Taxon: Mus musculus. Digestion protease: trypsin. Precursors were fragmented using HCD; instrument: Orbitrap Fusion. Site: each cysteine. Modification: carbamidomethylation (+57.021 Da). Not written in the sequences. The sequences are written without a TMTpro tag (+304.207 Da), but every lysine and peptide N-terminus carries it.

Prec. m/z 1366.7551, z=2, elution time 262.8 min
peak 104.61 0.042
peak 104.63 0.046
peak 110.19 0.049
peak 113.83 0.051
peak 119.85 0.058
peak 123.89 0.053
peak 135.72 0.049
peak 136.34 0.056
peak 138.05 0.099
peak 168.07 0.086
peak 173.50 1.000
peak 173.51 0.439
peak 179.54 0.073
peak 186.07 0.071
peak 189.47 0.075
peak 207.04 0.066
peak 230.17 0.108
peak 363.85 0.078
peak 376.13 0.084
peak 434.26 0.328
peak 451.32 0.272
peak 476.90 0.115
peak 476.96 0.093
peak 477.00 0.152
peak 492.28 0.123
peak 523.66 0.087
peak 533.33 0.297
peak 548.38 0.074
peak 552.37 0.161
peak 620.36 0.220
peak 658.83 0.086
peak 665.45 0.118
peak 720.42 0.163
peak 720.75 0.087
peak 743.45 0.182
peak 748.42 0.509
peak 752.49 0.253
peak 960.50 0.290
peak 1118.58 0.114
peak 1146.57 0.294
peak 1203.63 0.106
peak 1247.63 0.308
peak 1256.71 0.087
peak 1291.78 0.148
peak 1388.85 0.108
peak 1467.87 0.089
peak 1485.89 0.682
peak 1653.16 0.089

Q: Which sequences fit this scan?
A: EVSQPDWTPPPEVTLSLTK
Conf.: almost certain, 99%

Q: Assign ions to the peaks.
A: b1 = 434.26; y1 = 451.32; b2 = 533.33; y2 = 552.37; b3 = 620.36; y3 = 665.45; a4 = 720.42; y11++ = 743.45; b4 = 748.42; y4 = 752.49; b6 = 960.50; a7 = 1118.58; b7 = 1146.57; b8 = 1247.63; y9 = 1291.78; y11-H2O = 1467.87; y11 = 1485.89